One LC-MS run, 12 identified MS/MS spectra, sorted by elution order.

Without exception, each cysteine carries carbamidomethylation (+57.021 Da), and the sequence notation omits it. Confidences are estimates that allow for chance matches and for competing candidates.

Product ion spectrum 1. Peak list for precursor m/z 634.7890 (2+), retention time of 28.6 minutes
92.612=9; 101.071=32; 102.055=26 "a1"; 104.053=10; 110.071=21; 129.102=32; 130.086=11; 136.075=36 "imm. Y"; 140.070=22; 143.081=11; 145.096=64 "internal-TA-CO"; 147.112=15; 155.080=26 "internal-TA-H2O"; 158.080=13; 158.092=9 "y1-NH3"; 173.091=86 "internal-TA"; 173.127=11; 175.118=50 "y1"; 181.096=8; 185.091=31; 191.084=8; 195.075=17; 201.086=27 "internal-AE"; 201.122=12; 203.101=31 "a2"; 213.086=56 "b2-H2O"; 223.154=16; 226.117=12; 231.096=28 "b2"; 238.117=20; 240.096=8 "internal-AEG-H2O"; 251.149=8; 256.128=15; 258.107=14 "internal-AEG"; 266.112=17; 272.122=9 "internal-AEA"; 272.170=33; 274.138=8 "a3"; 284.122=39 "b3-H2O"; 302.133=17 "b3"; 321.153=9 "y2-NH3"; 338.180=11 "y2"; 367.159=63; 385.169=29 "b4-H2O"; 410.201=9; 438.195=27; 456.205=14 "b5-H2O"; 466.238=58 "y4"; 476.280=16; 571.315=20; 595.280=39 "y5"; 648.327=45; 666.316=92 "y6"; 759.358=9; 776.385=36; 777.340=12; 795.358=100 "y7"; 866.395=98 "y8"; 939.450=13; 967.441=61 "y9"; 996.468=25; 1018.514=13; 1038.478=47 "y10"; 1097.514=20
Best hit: ETATAEAEGAYR
Certainty: 0.99
Other contenders: n/a

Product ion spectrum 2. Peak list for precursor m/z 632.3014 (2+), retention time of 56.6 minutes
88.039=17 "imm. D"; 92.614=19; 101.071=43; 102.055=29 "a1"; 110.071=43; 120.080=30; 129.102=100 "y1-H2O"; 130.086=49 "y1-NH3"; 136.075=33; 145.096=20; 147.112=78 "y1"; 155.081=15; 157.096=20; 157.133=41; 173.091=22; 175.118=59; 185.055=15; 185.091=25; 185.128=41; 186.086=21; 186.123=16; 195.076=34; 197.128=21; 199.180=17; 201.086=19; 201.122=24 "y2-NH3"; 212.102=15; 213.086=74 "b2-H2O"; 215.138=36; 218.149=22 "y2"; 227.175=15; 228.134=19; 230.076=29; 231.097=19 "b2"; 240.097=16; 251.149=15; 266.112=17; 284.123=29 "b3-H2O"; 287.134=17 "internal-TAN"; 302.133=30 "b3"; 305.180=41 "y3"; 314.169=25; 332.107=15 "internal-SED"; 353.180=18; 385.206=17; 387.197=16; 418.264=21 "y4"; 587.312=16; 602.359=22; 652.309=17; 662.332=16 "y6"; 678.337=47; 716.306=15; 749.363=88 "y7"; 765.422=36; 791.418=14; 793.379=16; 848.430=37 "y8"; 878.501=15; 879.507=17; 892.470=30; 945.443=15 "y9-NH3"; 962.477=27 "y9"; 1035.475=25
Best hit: [+42.0106]-STANVSEDISAK
Certainty: 0.90
Other contenders: n/a

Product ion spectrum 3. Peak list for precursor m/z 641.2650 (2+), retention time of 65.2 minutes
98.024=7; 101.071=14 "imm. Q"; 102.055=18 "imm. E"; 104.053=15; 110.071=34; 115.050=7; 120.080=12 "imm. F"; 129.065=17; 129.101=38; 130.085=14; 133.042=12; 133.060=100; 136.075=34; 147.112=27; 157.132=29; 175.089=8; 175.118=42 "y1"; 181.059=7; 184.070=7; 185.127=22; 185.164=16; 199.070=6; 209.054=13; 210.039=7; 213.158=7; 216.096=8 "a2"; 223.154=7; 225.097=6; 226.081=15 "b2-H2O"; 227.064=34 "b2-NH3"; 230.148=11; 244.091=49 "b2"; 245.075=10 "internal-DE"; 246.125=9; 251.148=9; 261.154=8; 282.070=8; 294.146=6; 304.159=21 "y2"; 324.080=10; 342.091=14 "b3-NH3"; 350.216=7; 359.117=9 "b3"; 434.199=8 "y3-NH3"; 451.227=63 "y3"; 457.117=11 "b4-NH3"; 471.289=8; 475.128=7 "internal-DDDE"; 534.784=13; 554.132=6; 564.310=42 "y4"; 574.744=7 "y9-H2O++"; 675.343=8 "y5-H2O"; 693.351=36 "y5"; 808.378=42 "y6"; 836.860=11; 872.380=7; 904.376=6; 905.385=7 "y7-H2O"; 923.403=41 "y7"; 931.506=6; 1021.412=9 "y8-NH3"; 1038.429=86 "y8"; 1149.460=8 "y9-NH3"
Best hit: DQDDDEIFER
Certainty: 0.99
Other contenders: n/a

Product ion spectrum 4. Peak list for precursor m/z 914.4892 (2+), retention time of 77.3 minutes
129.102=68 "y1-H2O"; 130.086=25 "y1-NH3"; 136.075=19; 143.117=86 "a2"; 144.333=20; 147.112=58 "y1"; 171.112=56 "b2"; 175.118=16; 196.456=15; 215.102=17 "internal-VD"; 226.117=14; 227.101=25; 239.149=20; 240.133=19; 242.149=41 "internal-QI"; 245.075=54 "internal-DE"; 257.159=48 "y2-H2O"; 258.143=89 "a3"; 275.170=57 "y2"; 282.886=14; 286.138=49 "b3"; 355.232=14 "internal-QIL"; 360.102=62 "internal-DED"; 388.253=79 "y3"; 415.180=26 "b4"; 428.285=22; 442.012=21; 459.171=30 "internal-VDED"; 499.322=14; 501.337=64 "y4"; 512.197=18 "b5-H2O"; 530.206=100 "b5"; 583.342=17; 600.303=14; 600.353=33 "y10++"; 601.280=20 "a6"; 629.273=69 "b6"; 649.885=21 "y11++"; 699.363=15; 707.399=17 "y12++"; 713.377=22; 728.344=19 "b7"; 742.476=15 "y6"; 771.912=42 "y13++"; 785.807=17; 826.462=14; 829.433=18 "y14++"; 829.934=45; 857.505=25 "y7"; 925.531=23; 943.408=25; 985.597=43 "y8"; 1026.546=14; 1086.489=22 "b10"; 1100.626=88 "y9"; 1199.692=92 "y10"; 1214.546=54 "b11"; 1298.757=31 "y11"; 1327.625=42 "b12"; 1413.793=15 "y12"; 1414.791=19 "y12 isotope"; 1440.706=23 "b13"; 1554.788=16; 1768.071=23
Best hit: AVDEDVVDKDQILLQK
Certainty: 0.99
Other contenders: n/a

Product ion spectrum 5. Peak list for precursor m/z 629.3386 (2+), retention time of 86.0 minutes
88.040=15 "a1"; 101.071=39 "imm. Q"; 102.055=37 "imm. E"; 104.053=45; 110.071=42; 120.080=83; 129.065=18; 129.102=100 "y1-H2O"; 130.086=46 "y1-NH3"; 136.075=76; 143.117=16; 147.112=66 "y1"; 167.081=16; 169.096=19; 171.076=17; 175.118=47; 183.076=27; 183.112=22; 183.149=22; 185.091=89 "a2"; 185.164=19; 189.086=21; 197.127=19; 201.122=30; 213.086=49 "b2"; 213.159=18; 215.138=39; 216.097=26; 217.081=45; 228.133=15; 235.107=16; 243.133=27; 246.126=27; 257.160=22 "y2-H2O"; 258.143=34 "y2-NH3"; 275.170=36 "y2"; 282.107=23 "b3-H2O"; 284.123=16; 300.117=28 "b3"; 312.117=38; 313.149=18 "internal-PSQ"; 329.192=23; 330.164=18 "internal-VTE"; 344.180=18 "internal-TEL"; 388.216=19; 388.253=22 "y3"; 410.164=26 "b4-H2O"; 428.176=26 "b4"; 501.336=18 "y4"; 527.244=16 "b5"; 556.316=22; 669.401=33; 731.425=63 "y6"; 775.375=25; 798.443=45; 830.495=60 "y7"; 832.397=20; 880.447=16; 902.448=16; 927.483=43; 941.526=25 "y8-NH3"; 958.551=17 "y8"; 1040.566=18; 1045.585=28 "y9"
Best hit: DPSQVTELLQK
Certainty: 0.99
Other contenders: n/a

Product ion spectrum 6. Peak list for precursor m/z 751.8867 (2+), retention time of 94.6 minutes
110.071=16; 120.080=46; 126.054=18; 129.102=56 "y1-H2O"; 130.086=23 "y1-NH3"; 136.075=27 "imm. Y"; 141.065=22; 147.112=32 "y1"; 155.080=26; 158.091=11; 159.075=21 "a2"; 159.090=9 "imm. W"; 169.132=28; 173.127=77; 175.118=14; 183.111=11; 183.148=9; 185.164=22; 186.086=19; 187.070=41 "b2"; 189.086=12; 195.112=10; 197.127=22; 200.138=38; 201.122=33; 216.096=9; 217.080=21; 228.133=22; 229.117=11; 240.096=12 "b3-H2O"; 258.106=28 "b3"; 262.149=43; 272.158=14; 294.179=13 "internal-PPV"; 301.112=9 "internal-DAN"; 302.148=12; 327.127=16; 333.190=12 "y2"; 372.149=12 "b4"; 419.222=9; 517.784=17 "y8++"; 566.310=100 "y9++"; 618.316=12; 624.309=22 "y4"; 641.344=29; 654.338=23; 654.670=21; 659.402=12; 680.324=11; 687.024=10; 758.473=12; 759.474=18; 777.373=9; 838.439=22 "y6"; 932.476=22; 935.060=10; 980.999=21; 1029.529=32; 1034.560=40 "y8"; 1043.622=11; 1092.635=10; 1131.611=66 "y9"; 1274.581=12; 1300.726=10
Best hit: ADANPPVTIYQWK
Certainty: 0.99
Other contenders: n/a

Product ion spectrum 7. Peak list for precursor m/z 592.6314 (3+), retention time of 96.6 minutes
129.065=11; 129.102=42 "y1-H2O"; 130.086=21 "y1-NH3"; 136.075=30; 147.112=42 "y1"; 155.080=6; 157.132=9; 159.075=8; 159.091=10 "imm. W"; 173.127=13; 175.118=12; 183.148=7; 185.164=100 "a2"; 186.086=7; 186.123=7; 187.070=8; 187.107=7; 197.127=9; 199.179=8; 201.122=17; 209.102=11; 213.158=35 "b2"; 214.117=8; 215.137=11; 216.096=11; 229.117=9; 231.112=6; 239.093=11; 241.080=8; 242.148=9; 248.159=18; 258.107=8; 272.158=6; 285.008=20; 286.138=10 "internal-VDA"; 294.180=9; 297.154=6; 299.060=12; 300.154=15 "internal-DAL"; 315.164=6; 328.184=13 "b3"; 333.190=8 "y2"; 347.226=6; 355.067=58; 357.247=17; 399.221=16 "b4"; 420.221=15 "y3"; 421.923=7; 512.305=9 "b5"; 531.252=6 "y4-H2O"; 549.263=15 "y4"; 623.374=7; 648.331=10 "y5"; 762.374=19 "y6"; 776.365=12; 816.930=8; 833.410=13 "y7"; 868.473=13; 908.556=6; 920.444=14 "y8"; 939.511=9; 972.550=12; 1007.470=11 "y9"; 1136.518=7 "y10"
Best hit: LVDALQESSANVESWK
Certainty: 0.99
Other contenders: n/a

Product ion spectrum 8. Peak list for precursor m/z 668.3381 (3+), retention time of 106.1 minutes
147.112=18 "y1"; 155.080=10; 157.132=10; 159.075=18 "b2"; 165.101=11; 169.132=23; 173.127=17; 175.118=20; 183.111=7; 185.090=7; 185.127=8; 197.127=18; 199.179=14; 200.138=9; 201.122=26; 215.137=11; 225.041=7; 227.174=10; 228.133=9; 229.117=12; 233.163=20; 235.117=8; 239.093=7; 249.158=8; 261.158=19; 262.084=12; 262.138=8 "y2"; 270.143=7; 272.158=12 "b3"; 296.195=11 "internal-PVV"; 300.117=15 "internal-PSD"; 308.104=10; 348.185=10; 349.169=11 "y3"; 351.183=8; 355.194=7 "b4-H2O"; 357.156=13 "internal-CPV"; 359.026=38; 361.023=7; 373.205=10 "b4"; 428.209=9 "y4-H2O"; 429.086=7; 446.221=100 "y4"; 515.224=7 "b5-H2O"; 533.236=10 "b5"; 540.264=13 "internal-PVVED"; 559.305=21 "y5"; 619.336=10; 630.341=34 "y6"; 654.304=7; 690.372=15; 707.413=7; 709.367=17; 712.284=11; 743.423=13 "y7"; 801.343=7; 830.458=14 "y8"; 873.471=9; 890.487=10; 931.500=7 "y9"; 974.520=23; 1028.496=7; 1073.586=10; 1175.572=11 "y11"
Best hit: SAITCPVVEDTSLALPSDK
Certainty: 0.99
Other contenders: n/a

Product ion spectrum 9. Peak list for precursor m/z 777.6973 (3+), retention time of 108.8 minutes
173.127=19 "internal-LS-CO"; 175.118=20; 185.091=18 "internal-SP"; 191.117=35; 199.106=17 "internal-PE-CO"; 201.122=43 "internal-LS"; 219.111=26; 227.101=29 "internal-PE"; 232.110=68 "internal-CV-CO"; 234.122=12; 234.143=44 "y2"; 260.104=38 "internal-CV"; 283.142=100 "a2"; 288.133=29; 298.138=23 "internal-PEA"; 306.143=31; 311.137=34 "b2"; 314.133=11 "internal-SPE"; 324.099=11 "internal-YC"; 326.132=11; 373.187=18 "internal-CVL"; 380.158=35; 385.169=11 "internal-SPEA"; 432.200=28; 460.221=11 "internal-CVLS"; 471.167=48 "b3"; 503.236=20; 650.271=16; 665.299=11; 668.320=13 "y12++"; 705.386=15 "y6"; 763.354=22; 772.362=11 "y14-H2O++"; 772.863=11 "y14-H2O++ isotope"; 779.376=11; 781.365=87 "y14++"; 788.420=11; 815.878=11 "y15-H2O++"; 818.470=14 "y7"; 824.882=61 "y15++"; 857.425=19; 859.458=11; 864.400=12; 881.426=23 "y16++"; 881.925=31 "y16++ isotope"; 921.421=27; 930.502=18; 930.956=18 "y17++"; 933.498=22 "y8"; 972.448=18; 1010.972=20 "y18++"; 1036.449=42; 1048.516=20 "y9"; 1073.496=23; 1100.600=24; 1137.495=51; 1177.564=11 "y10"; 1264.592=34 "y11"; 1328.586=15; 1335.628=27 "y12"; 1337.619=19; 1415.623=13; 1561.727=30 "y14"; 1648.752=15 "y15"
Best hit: FYCVLSPEASEDDISRLDSK
Certainty: 0.99
Other contenders: n/a

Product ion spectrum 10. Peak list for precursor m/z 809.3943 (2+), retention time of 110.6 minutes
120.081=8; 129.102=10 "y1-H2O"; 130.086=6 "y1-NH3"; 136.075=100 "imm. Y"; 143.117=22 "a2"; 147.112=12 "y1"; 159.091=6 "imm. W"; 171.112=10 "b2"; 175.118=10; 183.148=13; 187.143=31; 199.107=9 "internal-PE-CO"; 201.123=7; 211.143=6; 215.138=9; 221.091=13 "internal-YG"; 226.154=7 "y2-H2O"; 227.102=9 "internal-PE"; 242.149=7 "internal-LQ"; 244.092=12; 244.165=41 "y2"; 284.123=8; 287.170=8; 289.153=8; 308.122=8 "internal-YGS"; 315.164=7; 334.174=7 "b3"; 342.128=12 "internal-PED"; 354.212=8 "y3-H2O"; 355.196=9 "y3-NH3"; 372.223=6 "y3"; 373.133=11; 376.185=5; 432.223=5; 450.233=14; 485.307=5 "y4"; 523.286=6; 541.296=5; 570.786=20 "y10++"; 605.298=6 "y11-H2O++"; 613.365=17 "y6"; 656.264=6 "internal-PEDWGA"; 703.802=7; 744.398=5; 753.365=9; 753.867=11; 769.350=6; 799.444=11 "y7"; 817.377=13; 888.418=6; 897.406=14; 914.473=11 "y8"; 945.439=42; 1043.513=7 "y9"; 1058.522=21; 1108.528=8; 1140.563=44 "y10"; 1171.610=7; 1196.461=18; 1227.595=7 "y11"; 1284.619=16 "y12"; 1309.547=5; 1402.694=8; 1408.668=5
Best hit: GLYGSPEDWGALQPK
Certainty: 0.90
Other contenders: n/a

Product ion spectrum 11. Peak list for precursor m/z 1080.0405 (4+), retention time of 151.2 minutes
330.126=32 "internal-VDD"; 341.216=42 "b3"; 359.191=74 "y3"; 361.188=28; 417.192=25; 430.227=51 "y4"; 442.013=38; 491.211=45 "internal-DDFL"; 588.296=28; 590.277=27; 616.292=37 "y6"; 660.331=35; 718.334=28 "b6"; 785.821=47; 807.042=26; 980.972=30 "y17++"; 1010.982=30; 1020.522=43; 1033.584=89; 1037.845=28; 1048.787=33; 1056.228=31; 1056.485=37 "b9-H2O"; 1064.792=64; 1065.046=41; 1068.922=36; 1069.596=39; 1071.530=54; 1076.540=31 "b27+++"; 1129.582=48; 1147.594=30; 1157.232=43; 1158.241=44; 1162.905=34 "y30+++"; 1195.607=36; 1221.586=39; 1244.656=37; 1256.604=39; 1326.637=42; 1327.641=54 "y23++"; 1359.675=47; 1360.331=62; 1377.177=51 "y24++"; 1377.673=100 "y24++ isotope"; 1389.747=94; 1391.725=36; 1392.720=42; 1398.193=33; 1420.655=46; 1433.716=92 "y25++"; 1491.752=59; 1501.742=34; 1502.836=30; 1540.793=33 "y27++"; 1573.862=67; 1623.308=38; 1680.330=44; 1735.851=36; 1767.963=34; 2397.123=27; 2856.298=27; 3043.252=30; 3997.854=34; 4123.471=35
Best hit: LQVDDFLQDYTLLVNVLHTEELERDVEFEVVGEAPDK
Certainty: 0.90
Other contenders: n/a

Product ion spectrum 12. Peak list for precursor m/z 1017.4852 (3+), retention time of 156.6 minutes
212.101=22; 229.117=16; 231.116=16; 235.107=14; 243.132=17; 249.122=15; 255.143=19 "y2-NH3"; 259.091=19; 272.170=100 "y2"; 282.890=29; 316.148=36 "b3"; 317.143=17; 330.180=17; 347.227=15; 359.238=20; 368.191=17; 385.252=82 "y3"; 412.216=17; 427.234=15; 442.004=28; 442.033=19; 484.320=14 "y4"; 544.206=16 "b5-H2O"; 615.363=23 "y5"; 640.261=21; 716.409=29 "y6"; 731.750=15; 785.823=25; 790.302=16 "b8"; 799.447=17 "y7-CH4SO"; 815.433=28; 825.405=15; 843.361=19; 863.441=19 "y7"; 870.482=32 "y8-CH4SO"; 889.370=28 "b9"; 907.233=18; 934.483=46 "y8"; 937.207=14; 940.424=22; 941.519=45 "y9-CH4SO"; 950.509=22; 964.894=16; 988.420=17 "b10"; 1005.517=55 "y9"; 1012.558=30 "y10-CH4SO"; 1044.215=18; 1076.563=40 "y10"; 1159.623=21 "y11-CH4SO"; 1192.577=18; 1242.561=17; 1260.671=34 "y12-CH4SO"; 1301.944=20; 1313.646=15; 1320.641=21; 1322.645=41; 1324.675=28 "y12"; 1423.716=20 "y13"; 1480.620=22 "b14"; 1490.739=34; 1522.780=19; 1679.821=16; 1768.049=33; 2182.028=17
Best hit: SLDMDGNGVVSFEEFVTFAAAM[+15.9949]TMVLPR
Certainty: 0.99
Other contenders: n/a

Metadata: Source organism: Sparus aurata. Sample details: material: skin mucus; treatment: hypoxia. Protein digestion was performed with trypsin. What were the spectra measured on? Q Exactive.